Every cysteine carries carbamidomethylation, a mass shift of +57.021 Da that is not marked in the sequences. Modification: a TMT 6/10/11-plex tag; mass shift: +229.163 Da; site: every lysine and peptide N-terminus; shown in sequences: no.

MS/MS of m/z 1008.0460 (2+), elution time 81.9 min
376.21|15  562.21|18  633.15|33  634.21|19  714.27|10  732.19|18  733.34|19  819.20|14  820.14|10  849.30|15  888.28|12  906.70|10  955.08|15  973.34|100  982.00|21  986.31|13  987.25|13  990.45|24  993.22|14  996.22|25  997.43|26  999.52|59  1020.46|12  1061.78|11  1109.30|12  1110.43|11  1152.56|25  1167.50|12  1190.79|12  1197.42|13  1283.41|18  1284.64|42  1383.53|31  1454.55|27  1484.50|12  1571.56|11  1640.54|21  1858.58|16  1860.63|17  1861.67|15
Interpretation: SQSTVSSIFSEAWK - confident, 99%
Modifications: only the fixed ones
Formula: C85[13C]8H145N19[15N]2O28
Theoretical neutral mass: 2014.0777 Da
Explained intensity: 26%
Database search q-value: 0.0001
Protein's organism: Mus musculus
Marked peaks: {"376.21": "y1", "562.21": "y2", "849.30": "y5", "996.22": "y6", "1109.30": "y7", "1283.41": "y9", "732.19": "b5", "819.20": "b6", "733.34": "y11-H2O²⁺", "714.27": "b5-H2O", "888.28": "b7-H2O", "633.15": "y3 or b4"}

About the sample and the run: The specimen is from Mus musculus. The protein sample was treated with trypsin for digestion. MS/MS fragmentation: CID. Low-resolution MS/MS; allow 0.5 m/z on fragment masses.